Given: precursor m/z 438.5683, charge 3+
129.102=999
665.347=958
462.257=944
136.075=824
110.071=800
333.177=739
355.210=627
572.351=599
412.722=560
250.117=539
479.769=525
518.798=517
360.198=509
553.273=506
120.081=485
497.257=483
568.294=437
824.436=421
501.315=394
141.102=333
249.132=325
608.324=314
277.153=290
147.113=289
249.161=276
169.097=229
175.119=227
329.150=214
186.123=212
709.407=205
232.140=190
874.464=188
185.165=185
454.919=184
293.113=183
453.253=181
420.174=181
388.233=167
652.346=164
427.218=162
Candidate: NYIVDHALNVR (confidence 0.90)
Theoretical neutral mass: 1312.6888 Da | Bonds covered: 8 of 10 | Source protein: DNA gyrase subunit B (gyrB, B2URM5) | Organism: Akkermansia muciniphila
Peaks accounted for:
* 110.071 = immonium H
* 136.075 = immonium Y
* 175.119 = y1
* 249.161 = int. YI-CO
* 250.117 = a2
* 277.153 = int. YI
* 355.210 = y6++
* 388.233 = y3
* 412.722 = y7++
* 453.253 = y8-H2O++
* 462.257 = y8++
* 501.315 = y4
* 518.798 = y9++
* 572.351 = y5
* 709.407 = y6
* 824.436 = y7
Probable co-eluting peptide: QAVRDVFGKEYLLPAHQGR, charge 5, m/z 437.64; its peaks: y2 232.140, y3 360.198, y4 497.257, y5 568.294, y6 665.347

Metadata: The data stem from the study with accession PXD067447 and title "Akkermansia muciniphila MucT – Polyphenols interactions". Sample origin: Akkermansia muciniphila ATCC BAA-835. Sample conditions: strain: MucT (ATCC BAA-835); material: cells; medium: basal medium; treatment: vehicle control; time: 21 h. Proteolysis was carried out with trypsin. Instrument used: Orbitrap Exploris 480. Fragmentation used: HCD.